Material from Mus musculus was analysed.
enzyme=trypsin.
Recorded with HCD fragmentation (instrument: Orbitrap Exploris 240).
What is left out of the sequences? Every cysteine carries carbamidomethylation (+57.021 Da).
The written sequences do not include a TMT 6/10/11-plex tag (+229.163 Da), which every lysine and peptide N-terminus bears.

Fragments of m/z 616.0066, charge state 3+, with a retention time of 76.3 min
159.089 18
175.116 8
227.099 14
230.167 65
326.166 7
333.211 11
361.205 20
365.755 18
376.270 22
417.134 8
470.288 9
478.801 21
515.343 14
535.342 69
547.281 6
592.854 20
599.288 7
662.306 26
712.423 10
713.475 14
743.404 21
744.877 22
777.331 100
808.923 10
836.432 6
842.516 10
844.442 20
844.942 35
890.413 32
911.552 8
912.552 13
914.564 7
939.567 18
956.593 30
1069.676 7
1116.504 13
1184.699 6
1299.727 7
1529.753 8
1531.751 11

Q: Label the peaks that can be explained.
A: y1 +K at 376.270, y4++ +VVR at 365.755, y6 +PE at 956.593, y6++ at 478.801, y7 +L at 1069.676, y7++ at 535.342, y8 +D at 1184.699, y8++ at 592.854, y9 +D at 1299.727, y10++ +W at 743.404, b1 +M at 361.205, b2 +W at 547.281, b3 +D at 662.306, b4 +D at 777.331, b5 +L at 890.413, b7 +PE at 1116.504, y2-NH3 at 515.343, y4-NH3 at 713.475, y5-NH3 at 842.516, y6-NH3 at 939.567, y6-NH3++ at 470.288, a1 at 333.211, PE internal at 227.099, DLP internal at 326.166, WDD internal at 417.134, W immonium at 159.089, tag ion at 230.167

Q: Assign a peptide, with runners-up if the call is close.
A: MWDDLPEVVRK, probability 99%

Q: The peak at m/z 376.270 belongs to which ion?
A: The peak at m/z 376.270 belongs to y1, i.e. the last residue (K), charge 1+.

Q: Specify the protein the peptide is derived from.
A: D-beta-hydroxybutyrate dehydrogenase, mitochondrial (Bdh1, Q80XN0), residues 260 to 270.